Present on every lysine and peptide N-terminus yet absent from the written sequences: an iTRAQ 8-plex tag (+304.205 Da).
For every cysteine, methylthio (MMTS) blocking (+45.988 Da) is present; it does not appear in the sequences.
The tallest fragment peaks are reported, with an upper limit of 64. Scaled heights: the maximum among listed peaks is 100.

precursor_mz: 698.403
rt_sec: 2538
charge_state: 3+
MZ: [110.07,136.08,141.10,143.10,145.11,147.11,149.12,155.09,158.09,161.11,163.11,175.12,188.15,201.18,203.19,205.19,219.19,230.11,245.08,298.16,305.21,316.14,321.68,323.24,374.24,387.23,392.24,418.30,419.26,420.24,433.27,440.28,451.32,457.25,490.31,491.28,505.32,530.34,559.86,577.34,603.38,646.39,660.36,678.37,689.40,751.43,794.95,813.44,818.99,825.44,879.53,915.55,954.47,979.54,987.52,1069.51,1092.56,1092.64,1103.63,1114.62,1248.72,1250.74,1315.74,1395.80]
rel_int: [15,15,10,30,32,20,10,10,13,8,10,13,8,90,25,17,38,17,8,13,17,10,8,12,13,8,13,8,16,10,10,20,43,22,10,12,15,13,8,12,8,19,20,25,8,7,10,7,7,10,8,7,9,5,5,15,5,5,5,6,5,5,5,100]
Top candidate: SIPSMVDGLKPGQR
Est. probability: 0.90
Modifications: only the fixed ones
Theoretical neutral mass: 2092.1924 Da
Matched intensity: 13%
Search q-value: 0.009
Source protein: DNA topoisomerase 2-alpha (TOP2A, P11388)
Protein's organism: Homo sapiens
Measured neutral mass: 2092.187 Da
Order not shown by the fragments: P3-D7, G8-K10, P11-Q13
What each peak is: 158.09 (y1-NH3), 175.12 (y1), 305.21 (intact tag), 392.24 (b1), 457.25 (y4), 505.32 (b2), 530.34 (y7^2), 794.95 (y12^2), 818.99 (b10^2)

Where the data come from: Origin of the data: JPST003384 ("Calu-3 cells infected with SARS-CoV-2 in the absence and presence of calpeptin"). This sample is of Homo sapiens origin. Experimental condition: strain: Calu-3; material: cells. enzyme=trypsin. Mass spectrometer: TripleTOF 5600.